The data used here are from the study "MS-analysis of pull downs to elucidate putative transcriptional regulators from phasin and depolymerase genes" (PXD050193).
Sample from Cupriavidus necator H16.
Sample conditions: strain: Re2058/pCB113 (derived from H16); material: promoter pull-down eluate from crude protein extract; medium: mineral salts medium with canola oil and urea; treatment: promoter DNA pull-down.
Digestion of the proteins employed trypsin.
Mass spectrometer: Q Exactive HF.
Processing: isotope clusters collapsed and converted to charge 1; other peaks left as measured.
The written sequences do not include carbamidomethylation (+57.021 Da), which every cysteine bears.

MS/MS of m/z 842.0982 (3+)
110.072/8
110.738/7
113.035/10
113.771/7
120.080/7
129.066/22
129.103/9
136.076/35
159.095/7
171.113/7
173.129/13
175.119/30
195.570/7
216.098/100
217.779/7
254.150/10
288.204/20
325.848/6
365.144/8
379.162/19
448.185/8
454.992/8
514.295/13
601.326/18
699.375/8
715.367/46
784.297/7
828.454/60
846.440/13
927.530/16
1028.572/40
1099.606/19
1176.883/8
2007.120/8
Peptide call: TNYSNPPTHGGTVVATVLNSPELR, 0.90
Modifications: none
Formula: C109H174N32O37
Precursor mass error: +0.4 ppm
Explained intensity: 73%
Cleavages seen: 11 of 23
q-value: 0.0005
Measured neutral mass: 2523.273 Da
Order not fixed by the main ion series: T1-N2, S4-V14, P21-E22
Peak labels:
Imm-H 110.072
Imm-Y 136.076
int VA 171.113
y1 175.119
b2 216.098
y2 288.204
int NYS 365.144
b3 379.162
b4-H2O 448.185
y4 514.295
y5 601.326
y6 715.367
y7 828.454
y8 927.530
y9 1028.572
y10 1099.606